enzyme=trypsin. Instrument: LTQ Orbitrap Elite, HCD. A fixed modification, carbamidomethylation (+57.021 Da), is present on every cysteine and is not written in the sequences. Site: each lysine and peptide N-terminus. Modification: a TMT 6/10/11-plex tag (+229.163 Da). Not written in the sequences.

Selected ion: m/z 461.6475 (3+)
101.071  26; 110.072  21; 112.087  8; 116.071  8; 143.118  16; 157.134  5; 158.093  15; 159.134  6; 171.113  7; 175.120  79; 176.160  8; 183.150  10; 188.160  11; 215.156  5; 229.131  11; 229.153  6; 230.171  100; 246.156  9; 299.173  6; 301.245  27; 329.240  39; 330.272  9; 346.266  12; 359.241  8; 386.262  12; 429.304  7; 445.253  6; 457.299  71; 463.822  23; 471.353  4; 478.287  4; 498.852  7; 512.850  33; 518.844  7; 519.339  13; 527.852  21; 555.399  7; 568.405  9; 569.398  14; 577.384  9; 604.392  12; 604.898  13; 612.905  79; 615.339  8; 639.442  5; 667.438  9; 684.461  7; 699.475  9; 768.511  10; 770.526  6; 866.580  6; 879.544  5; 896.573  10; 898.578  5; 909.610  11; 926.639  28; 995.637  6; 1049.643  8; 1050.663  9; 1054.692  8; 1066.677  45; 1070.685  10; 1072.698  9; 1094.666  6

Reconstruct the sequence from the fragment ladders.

The precursor ion (m/z 461.6475, charge 3+) has a neutral mass of 1381.921 Da.

The y-ion series, read from the C-terminus, with a start of 19.018 (water plus a proton):
y1 175.120: +156.102 = R
y2 246.156: +71.036 = A
y3 359.241: +113.085 = L/I
y(n) 926.639: +567.398 = a gap, not read here
y(n) 1054.692: +128.053 = Q
Spacing between the final y ion and MH+: 328.24 = V with the terminal +229.16

Take a proton (1.007) as the start and read the b series from the N-terminus:
b1 329.240: +328.233 = V with the terminal +229.16
b2 457.299: +128.059 = Q
b4 667.438: +210.139 = tentatively L/I + P, order unknown

From b 667.438, y 359.241 and the neutral mass: 357.26 = K(+229.16)

So far the sequence reads VQ(210.139 Da)KLAR, with masses in place of the unread parts. Mass does not tell L from I, so L stands for either.

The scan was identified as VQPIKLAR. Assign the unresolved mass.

210.139 Da is PI, whose residues add up to 210.137.
The whole peptide comes to 1381.917 Da, against 1381.921 measured.

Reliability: 0.99
Assignments: {"101.071": "imm(Q)", "112.087": "imm(R-NH3)", "158.093": "y1-NH3", "175.120": "y1", "229.131": "y2-NH3", "230.171": "cleaved tag", "246.156": "y2", "301.245": "a1", "329.240": "b1", "359.241": "y3", "429.304": "a2", "457.299": "b2", "463.822": "y6(2+)", "471.353": "internal-IK", "512.850": "b5(2+)", "519.339": "y7-NH3(2+)", "527.852": "y7(2+)", "568.405": "internal-PIK", "569.398": "b6(2+)", "639.442": "a4", "667.438": "b4", "699.475": "y4-NH3", "909.610": "y6-NH3", "926.639": "y6", "1054.692": "y7"}